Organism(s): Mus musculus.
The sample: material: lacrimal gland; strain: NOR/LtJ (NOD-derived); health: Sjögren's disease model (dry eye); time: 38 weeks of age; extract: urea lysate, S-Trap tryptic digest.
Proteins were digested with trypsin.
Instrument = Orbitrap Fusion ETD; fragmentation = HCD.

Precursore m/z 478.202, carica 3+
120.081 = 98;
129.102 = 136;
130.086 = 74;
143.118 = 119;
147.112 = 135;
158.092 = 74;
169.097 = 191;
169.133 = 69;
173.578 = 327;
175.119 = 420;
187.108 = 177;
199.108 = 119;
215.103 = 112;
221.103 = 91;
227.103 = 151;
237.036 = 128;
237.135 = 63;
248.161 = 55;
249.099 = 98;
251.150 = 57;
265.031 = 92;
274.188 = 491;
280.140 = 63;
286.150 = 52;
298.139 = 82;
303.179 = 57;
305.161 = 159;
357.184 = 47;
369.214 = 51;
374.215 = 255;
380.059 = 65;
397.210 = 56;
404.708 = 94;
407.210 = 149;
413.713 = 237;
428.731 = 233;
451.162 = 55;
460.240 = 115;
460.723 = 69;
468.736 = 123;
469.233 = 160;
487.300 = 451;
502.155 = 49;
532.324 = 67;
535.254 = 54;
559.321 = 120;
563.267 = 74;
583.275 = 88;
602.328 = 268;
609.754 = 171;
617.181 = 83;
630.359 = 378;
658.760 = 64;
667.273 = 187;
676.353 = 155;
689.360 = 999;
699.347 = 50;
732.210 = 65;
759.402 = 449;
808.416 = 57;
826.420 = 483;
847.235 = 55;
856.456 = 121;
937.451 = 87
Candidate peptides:
1. VDC[+45.9877]DQHSDIAQR, 99%
Modifications: methylthio (MMTS) blocking on C3
Calculated mass: 1431.5871 Da
Matched intensity: 49%
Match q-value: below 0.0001
Protein match: Endoplasmic reticulum resident protein 44 (Erp44, Q9D1Q6)
Precursor neutral mass: 1431.584 Da
What each peak is:
y1-NH3: 158.092
y1: 175.119
a2: 187.108
b2: 215.103
int(DC[+45.9877]-CO): 237.036
int(DC[+45.9877]): 265.031
y2-NH3: 286.150
y2: 303.179
y3: 374.215
int(DC[+45.9877]D): 380.059
y7-H2O 2+: 404.708
y7 2+: 413.713
y8-H2O 2+: 468.736
y8-NH3 2+: 469.233
y4: 487.300
y9 2+: 535.254
y5: 602.328
y10 2+: 609.754
y11-NH3 2+: 658.760
y11 2+: 667.273
y6: 689.360
y7-H2O: 808.416
y7: 826.420
y8-NH3: 937.451